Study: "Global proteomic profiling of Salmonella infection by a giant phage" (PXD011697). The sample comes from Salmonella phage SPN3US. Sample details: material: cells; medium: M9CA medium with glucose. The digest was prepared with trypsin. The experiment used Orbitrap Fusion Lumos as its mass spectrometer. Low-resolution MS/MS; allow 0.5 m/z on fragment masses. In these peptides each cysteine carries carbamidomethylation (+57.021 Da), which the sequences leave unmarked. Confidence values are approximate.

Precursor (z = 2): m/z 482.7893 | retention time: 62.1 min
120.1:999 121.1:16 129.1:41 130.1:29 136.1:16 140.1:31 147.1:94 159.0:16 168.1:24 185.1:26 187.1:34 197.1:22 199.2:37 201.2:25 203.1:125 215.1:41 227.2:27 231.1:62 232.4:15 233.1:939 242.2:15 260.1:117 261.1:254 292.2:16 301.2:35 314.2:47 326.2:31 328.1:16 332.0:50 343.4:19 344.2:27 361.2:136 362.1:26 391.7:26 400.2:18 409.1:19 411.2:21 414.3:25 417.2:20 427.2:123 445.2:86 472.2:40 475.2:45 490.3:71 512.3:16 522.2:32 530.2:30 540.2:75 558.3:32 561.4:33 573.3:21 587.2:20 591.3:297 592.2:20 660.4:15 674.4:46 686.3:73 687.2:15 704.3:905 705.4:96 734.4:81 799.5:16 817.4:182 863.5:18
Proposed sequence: FLLTETLK
Assignment confidence: 99%
Other contenders: none
Theoretical neutral mass: 963.5641 Da | Error: -0.0 ppm | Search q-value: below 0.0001 | Protein: Uncharacterized protein (SPN3US_0185, G5DES8) | Location: 168-175 | Species: Salmonella phage | Precursor neutral mass: 963.564 Da | Order not shown by the fragments: none
Ions assigned: 129.1 is y1-H2O, 147.1 is y1, 233.1 is a2, 260.1 is y2, 261.1 is b2, 361.2 is y3, 362.1 is y3 iso1, 472.2 is y4-H2O, 475.2 is b4, 490.3 is y4, 573.3 is y5-H2O, 591.3 is y5, 592.2 is y5 iso1, 686.3 is y6-H2O, 687.2 is y6-H2O iso1, 704.3 is y6, 705.4 is b6, 817.4 is y7